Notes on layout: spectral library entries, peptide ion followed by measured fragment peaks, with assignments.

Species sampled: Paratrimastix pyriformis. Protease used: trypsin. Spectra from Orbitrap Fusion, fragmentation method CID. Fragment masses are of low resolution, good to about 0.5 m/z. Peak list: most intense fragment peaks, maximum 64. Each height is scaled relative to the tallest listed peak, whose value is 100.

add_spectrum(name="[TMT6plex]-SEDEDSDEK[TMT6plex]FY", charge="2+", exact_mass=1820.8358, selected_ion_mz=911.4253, masses=[317.3, 418.4, 446.2, 464.3, 487.4, 489.2, 505.5, 561.3, 562.2, 634.2, 652.4, 662.2, 686.4, 687.3, 690.3, 708.2, 733.3, 747.4, 797.5, 804.3, 805.3, 807.0, 808.2, 815.4, 816.5, 820.9, 829.9, 834.3, 836.2, 854.1, 879.3, 887.3, 888.4, 892.3, 893.4, 896.5, 902.4, 930.4, 989.4, 999.6, 1007.5, 1009.1, 1017.7, 1080.6, 1132.7, 1136.5, 1153.7, 1243.7, 1244.7, 1261.7, 1262.8, 1264.3, 1339.7, 1358.7, 1359.7, 1376.7, 1505.8, 1574.8, 1592.7, 1649.8, 1664.9, 1666.8, 1667.8, 1668.8], heights=[6, 5, 15, 5, 5, 4, 3, 79, 6, 3, 3, 3, 27, 3, 13, 3, 13, 45, 11, 3, 100, 29, 4, 78, 11, 48, 24, 6, 4, 3, 3, 3, 5, 5, 3, 4, 37, 6, 4, 4, 91, 3, 98, 3, 16, 22, 5, 11, 3, 60, 7, 3, 3, 3, 3, 14, 5, 3, 12, 10, 4, 12, 50, 7], assignment=["b1+", "a2+", "b2+", "", "", "", "", "b3+", "b3+ isotope", "", "", "", "y3+", "y3+ isotope", "b4+", "", "", "b9++", "y4-H2O+", "", "b5+", "", "", "y4+", "y4+ isotope", "b10++", "", "", "", "", "", "", "", "b6+", "b6+ isotope", "", "p-H2O++", "y5+", "b7-H2O+", "y6-H2O+", "b7+", "", "y6+", "", "y7+", "b8+", "", "", "", "y8+", "y8+ isotope", "", "", "y9-H2O+", "", "y9+", "y10+", "", "", "", "", "", "", ""])
Confidence in the match: confident, 99%

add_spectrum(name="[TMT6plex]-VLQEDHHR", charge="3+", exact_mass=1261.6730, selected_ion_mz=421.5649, masses=[175.2, 225.2, 226.0, 273.8, 282.6, 312.3, 313.3, 329.4, 338.4, 343.3, 391.7, 400.4, 401.8, 404.1, 405.9, 409.9, 411.0, 412.8, 415.7, 416.8, 442.3, 443.4, 449.2, 459.2, 462.5, 467.6, 476.2, 476.9, 522.0, 531.0, 535.6, 536.5, 545.0, 553.9, 564.3, 570.4, 571.4, 693.3, 699.3, 700.4, 814.5, 815.5, 952.4], heights=[7, 9, 1, 3, 3, 7, 1, 3, 1, 1, 1, 5, 3, 3, 1, 13, 1, 3, 100, 4, 3, 1, 3, 2, 3, 1, 3, 1, 2, 4, 2, 3, 8, 2, 2, 2, 1, 1, 2, 1, 5, 2, 1], assignment=["y1+", "y3++", "", "", "y4++", "y2+", "", "b1+", "", "", "", "", "", "", "", "", "", "", "p-H2O+++", "", "b2+", "b2+ isotope", "y3+", "", "", "", "b6++", "", "", "", "", "", "b7++", "", "y4+", "b3+", "", "y5+", "", "", "b5+", "b5+ isotope", ""])
Confidence in the match: confident, 99%